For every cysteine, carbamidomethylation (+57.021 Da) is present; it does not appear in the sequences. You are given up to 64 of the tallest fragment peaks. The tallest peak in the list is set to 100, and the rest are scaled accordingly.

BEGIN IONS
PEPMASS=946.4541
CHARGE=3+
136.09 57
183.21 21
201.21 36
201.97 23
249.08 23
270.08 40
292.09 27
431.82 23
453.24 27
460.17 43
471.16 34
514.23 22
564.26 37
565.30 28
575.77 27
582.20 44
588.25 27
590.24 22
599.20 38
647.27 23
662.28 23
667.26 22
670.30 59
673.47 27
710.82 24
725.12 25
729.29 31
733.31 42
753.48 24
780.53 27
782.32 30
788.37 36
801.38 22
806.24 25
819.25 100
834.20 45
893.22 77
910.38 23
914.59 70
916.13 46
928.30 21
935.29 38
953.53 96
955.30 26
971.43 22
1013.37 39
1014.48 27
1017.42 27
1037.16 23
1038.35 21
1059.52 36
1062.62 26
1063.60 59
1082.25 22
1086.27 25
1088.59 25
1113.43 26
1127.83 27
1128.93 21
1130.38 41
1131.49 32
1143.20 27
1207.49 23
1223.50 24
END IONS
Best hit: KNENISDTLDPGDYYVDVEPQNLAK, 90%
Formula: C123H189N31O46
Calculated mass: 2836.3403 Da
Error: +0.1 ppm
Share of listed intensity explained: 22%
Cleavages seen: 6 of 24
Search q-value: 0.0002
Neutral mass: 2836.340 Da
Assigned peaks: 670.30 is y6; 1013.37 is y9; 806.24 is y14(2+); 599.20 is b5; 801.38 is b7; 1130.38 is b10; 710.82 is y12-18(2+); 582.20 is b5-17; 1113.43 is b10-17; 782.32 is y7-17 or b14(2+); 136.09 is imm. Y; 1014.48 is y9 13C; 1131.49 is b10 13C

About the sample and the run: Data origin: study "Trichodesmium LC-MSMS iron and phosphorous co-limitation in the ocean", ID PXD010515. The sample is from Trichodesmium erythraeum IMS101. Sample conditions: strain: IMS101. Enzyme: trypsin. For these measurements the instrument was Orbitrap Fusion. The fragment scans are low resolution (about ±0.5 m/z).